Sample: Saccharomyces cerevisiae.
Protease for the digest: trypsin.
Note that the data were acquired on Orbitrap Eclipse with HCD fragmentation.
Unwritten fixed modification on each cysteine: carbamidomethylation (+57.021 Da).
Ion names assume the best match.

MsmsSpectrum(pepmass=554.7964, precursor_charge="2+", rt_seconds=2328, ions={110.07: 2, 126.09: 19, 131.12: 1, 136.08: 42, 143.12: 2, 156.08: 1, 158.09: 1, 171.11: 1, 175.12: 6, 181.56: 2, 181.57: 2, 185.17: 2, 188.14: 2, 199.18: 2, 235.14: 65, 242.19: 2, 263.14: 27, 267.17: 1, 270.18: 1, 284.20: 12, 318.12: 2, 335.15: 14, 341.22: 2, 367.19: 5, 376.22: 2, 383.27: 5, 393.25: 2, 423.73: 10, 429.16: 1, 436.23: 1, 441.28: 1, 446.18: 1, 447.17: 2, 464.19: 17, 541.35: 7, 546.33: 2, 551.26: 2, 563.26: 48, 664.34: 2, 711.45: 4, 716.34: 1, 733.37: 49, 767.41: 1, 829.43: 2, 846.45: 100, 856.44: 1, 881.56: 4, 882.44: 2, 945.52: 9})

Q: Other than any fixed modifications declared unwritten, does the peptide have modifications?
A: Reportable modification: yes; acetylation on K4.

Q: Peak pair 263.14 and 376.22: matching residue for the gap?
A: The gap amounts to 113.08; the matching residue is leucine or isoleucine (L/I) at residue mass 113.08.

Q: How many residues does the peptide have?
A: It contains 8 residues.

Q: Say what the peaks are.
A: y1+ = 175.12, y2+ = 335.15, y3+ = 464.19, y4+ = 563.26, y5+ = 733.37, y5++ = 367.19, y6+ = 846.45, y6++ = 423.73, y7+ = 945.52, b2+ = 263.14, b3+ = 376.22, b4+ = 546.33, y1-NH3+ = 158.09, y2-NH3+ = 318.12, y3-H2O+ = 446.18, y3-NH3+ = 447.17, y5-NH3+ = 716.34, y6-NH3+ = 829.43, a2+ = 235.14, internal-K[Acetyl]V-CO = 242.19, internal-K[Acetyl]V = 270.18, internal-LK[Acetyl] = 284.20, internal-VLK[Acetyl] = 383.27, K(ac)-NH3 immonium = 126.09, Y immonium = 136.08, K(ac) immonium = 143.12

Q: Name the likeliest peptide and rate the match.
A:
#1 YVLK[Acetyl]VECR: almost certain

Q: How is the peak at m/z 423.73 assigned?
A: For m/z 423.73, the assignment is y6++: the last 6 residues (LKVECR), charge 2+.

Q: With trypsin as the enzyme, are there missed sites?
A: No missed cleavages.